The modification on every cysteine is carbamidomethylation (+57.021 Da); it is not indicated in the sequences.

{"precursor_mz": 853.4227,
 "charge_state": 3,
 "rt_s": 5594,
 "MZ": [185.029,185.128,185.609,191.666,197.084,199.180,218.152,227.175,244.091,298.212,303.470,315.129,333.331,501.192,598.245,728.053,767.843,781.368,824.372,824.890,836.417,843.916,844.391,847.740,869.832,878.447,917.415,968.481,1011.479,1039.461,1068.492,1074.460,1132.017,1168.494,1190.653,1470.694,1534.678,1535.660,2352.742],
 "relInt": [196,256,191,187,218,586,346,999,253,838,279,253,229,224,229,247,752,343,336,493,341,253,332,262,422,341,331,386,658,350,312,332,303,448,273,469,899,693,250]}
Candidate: ILALANEADIPADHVYEVNM[Oxidation]SEK (0.90)
Modifications: oxidation on M20; Theoretical neutral mass: 2557.2370 Da; Share of listed intensity explained: 35%; Backbone bonds with an ion: 5 of 22; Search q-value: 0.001; Organism: Bacillus atrophaeus
Peak identities: 199.180 (a2); 227.175 (b2); 298.212 (b3); 315.129 (internal ANE); 767.843 (y13 2+); 824.372 (y14 2+); 847.740 (parent-NH3 3+); 917.415 (y16 2+); 1534.678 (y13)

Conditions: Taxonomy: Bacillus atrophaeus ATCC 9372. The sample was digested using trypsin. Spectrometer: Q Exactive HF.